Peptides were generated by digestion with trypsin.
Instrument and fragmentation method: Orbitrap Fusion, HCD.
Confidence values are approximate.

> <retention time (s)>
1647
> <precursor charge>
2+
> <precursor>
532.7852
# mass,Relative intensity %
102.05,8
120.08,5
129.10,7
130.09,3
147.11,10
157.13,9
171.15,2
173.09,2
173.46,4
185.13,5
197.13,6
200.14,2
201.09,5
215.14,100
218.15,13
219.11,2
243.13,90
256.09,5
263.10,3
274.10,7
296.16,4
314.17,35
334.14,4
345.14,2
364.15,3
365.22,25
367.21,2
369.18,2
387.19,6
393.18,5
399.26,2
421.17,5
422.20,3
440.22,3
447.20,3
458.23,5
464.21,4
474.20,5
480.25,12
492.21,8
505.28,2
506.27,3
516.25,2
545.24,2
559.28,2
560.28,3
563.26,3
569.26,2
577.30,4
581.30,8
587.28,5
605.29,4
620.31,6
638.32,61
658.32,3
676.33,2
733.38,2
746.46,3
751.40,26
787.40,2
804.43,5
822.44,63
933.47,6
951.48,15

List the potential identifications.
LEALGTDFAK (99%)

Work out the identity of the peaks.
y1 147.11, y2 218.15, y3 365.22, y4 480.25, y5 581.30, y6 638.32, y7 751.40, y8 822.44, y9 951.48, b2 243.13, b3 314.17, y1-18 129.10, y1-17 130.09, y2-18 200.14, y6-18 620.31, y7-18 733.38, y8-18 804.43, y9-18 933.47, b3-18 296.16, a2 215.14, AL-28 internal 157.13, EA-28 internal 173.09, AL internal 185.13, EA internal 201.09, FA internal 219.11, GTD-18 internal 256.09, DF internal 263.10, GTD internal 274.10, DFA internal 334.14, TDF internal 364.15, LGTD internal 387.19, GTDF internal 421.17, imm. E 102.05, imm. F 120.08

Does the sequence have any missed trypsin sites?
There are none.